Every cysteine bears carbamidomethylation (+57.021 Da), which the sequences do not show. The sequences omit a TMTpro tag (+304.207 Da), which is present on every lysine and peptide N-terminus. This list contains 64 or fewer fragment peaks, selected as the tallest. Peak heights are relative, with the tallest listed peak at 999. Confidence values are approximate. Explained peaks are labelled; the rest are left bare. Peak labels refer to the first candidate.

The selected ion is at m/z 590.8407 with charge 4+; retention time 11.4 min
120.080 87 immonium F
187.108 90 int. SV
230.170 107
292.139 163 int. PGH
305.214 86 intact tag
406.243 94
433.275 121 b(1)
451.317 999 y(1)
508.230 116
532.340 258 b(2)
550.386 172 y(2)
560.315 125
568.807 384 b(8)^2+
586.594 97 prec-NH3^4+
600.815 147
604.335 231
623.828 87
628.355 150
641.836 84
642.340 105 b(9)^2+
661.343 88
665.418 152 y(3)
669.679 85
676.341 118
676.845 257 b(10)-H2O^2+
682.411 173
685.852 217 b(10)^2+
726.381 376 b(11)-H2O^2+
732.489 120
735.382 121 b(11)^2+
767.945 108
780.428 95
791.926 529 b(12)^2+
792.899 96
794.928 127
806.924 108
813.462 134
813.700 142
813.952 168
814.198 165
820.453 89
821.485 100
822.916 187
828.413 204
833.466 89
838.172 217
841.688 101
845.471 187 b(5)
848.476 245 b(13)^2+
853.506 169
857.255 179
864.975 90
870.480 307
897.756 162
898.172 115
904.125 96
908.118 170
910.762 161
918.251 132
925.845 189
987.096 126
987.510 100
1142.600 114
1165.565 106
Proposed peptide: QVPTDPGHFSVLLDVK
Confidence: 99%
Calculated mass: 2359.3397 Da | Mass error: -2.5 ppm | Explained intensity: 43% | Cleavages seen: 11 of 15 | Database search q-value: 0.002 | Protein's organism: Homo sapiens | Measured neutral mass: 2359.334 Da | Residues the ladder does not order: P3-D5, P6-H8

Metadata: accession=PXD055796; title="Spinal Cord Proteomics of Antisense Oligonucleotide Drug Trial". The sample is from Homo sapiens. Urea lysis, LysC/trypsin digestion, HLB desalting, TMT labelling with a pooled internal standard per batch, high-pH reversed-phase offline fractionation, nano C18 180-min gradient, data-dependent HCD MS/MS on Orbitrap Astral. Proteins were digested with trypsin. Run on Orbitrap Astral, fragmented with HCD.